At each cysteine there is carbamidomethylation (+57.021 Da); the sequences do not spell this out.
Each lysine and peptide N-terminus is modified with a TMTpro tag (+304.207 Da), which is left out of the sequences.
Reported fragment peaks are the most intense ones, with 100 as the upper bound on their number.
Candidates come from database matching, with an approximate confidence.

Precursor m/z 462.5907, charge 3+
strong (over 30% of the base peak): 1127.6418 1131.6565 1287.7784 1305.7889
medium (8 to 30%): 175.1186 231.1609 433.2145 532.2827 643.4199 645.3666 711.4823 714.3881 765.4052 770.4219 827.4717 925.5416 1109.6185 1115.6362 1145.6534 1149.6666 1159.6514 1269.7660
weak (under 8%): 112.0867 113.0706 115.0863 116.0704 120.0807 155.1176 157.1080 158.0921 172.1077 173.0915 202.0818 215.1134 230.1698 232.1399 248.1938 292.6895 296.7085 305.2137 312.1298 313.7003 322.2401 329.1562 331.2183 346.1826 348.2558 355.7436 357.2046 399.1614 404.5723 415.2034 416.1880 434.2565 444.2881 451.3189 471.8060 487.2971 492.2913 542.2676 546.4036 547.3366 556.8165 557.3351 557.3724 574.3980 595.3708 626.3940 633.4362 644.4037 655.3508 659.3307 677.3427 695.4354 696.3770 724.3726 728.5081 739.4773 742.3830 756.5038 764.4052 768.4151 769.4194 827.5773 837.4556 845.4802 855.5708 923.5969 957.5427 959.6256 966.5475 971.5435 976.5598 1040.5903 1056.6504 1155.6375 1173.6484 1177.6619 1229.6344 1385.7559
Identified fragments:
y_1: 175.12
y_2: 232.14
y_3: 346.18
y_4: 433.21
y_5: 532.28
y_6: 645.37
b_1++: 231.16
b_2: 574.40
y_1-H2O: 157.11
y_1-NH3: 158.09
y_2-NH3: 215.11
y_3-NH3: 329.16
y_4-H2O: 415.20
y_4-NH3: 416.19
y_7-H3PO4: 714.39
y_8-H3PO4: 827.47
b_2-NH3: 557.37
b_3-H3PO4: 643.42
b_3-NH3: 724.37
b_4-H3PO4: 756.50
b_4-NH3: 837.46
b_5-H3PO4: 855.57
b_6-H3PO4++: 471.81
b_7-H3PO4: 1056.65
b_8-H3PO4++: 557.34
a_2: 546.40
precursor: 1385.76
R-NH3 immonium: 112.09
cleaved tag: 305.21
Best match: RLS[Phospho]LVSNGR
Assignment confidence: almost certain
Could also be: none
Modifications: phosphorylation on S3 | Calculated mass: 1384.7513 Da | Precursor mass error: -0.7 ppm | Explained intensity: 27% | Bond coverage: 8 of 8 | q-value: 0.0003

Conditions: The sample was sourced from Rattus norvegicus. Sample details: material: hippocampus; time: aged (70 weeks old at start); extract: phosphopeptide enrichment; tmt mix: ethanol gavage and water gavage rats; fraction: 5. The digestion used trypsin. Instrument: Q Exactive HF.